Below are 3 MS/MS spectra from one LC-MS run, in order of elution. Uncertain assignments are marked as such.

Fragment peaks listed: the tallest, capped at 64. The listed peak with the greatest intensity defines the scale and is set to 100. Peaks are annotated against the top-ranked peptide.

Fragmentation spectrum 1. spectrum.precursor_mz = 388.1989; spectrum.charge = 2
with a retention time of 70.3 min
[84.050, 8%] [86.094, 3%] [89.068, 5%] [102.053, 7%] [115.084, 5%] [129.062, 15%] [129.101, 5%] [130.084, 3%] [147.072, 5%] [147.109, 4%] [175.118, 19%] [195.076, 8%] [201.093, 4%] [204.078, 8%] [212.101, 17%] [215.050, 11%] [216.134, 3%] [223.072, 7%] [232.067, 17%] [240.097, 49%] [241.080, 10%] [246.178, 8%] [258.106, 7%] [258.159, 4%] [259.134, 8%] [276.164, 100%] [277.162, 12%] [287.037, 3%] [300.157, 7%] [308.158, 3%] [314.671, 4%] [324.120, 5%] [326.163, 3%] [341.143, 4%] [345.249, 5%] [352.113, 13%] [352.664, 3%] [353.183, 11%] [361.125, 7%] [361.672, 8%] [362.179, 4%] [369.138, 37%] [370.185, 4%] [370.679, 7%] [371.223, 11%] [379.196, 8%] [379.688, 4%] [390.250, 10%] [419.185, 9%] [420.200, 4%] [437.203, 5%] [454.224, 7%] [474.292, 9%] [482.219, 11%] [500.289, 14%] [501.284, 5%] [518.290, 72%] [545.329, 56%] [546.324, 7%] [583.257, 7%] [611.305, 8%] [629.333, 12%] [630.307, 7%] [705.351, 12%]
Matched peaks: 147.109 y1, 276.164 y2, 518.290 y4, 258.106 b3, 129.101 y1-H2O, 130.084 y1-NH3, 259.134 y2-NH3, 500.289 y4-H2O, 501.284 y4-NH3, 629.333 y6-NH3, 314.671 y6-H2O++, 240.097 b3-H2O, 482.219 b5-H2O, 102.053 a1, 379.196 precursor-H2O++, 379.688 precursor-NH3++
Proposed peptide: EGAKNEK, 30% / something else, 70%

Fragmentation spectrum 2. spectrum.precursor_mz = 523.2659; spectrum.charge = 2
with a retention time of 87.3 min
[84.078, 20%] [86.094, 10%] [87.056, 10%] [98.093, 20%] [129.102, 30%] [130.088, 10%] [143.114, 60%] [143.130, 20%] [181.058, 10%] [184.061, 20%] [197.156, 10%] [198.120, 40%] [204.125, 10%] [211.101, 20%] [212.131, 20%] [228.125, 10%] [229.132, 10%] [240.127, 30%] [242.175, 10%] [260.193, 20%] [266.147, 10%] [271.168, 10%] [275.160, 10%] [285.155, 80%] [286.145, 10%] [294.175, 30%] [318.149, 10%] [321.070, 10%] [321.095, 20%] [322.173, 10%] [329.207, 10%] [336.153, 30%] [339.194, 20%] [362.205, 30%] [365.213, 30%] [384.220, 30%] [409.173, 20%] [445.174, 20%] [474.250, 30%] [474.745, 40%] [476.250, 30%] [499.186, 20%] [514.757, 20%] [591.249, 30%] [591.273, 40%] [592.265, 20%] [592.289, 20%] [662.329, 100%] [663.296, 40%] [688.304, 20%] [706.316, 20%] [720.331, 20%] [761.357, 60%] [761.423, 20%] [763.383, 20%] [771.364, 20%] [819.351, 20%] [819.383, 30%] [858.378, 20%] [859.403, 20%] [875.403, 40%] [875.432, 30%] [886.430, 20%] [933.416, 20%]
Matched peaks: -
Proposed peptide: unassigned

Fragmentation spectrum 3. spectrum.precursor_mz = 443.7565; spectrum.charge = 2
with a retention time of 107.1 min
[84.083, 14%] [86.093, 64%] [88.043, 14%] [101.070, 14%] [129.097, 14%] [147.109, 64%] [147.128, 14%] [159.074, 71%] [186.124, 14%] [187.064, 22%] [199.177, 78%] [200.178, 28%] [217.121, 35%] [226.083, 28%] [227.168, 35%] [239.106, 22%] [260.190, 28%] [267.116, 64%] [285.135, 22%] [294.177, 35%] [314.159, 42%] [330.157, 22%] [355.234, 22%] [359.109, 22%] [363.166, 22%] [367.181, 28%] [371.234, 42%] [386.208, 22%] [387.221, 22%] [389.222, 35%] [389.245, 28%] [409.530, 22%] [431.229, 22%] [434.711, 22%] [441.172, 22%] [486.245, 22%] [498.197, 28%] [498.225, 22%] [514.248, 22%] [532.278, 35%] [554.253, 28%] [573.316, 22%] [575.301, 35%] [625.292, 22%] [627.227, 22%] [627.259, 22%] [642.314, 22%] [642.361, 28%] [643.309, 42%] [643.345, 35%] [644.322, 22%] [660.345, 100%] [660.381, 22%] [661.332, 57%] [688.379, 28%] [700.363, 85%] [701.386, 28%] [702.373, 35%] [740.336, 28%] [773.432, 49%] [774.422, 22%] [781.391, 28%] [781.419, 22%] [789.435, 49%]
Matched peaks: 147.109 y1, 294.177 y2, 431.229 y3, 532.278 y4, 660.345 y5, 773.432 y6, 387.221 y6++, 227.168 b2, 355.234 b3, 129.097 y1-H2O, 642.314 y5-H2O, 643.309 y5-NH3, 575.301 b5-H2O, 199.177 a2, 86.093 imm. L/I, 101.070 imm. Q, 200.178 a2 13C, 644.322 y5-NH3 13C
Proposed peptide: IIQTHFK, 95%
Calculated monoisotopic mass: 885.5072 Da | Error: -9.9 ppm | Bond coverage: 6 of 6

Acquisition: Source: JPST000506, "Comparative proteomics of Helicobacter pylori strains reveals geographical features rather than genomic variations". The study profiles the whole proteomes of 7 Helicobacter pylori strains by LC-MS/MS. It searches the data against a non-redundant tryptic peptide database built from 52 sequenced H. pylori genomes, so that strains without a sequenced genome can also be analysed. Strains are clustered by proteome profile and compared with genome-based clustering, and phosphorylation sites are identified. Peptides were generated by digestion with trypsin.